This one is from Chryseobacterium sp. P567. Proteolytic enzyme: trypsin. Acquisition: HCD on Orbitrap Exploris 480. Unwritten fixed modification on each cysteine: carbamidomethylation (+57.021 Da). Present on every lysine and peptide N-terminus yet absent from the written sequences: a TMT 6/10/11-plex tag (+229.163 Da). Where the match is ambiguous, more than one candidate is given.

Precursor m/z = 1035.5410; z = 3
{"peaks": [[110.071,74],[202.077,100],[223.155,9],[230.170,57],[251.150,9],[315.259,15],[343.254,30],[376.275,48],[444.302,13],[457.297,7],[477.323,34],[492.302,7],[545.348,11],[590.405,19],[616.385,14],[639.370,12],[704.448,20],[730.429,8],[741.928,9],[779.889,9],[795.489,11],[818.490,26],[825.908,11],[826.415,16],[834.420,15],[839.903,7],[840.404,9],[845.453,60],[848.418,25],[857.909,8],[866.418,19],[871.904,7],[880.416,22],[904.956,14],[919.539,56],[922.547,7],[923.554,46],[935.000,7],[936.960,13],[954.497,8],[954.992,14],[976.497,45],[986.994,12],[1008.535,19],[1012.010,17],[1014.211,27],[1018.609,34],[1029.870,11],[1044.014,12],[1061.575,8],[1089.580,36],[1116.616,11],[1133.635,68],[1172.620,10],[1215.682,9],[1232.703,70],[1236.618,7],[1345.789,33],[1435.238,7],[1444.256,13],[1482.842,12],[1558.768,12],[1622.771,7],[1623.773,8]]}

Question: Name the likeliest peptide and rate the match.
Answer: LTTSNDMLMGSNQHLVDVTNNLTK (99%)

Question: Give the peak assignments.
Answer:
ion	m/z
y1	376.275
y2	477.323
y3	590.405
y4	704.448
y5	818.490
y6	919.539
y7	1018.609
y8	1133.635
y9	1232.703
y10	1345.789
y11	1482.842
y11++	741.928
y15++	935.000
b1	343.254
b2	444.302
b3	545.348
b9	1236.618
b13	1622.771
b14++	880.416
b15++	936.960
b17++	1044.014
y8-NH3	1116.616
y9-NH3	1215.682
b14-NH3++	871.904
a1	315.259
parent-NH3+++	1029.870
int. HL-CO	223.155
int. HL	251.150
imm(H)	110.071
cleaved tag	230.170
b13 13C	1623.773

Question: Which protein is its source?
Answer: Copper-binding protein MbnP-like domain-containing protein (EU348_12590, A0A411DNM6, Chryseobacterium indologenes), residues 243 to 266.

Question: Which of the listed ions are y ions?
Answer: y1, y2, y3, y4, y5, y6, y7, y8, y9, y10, y11 and y15.

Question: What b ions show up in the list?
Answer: b1, b2, b3, b9, b13, b14, b15 and b17.